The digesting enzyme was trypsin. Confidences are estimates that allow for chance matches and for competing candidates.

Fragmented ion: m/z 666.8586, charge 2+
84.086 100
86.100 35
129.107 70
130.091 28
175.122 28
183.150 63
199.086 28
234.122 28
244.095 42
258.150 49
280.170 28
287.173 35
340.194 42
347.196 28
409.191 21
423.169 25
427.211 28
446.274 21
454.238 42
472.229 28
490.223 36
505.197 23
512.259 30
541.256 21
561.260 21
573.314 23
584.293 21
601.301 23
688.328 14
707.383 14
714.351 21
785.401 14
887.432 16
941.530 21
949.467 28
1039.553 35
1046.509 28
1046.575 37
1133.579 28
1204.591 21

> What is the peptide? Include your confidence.
#1 KASPIENFVAEK	99%

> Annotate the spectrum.
mz,ion
130.091,y1-17
258.150,y2-18
287.173,b3
340.194,internal PIE
347.196,y3
446.274,y4
454.238,internal PIEN
601.301,internal PIENF
707.383,y6
887.432,b8
949.467,y8
1039.553,b10-18
1046.575,y9
1133.579,y10
1204.591,y11

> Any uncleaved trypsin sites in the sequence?
Cleavage did not occur after K1; the total is 1.

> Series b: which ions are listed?
b3 and b8.

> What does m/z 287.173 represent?
m/z 287.173, ion b3, the first 3 residues (KAS), charge 1+.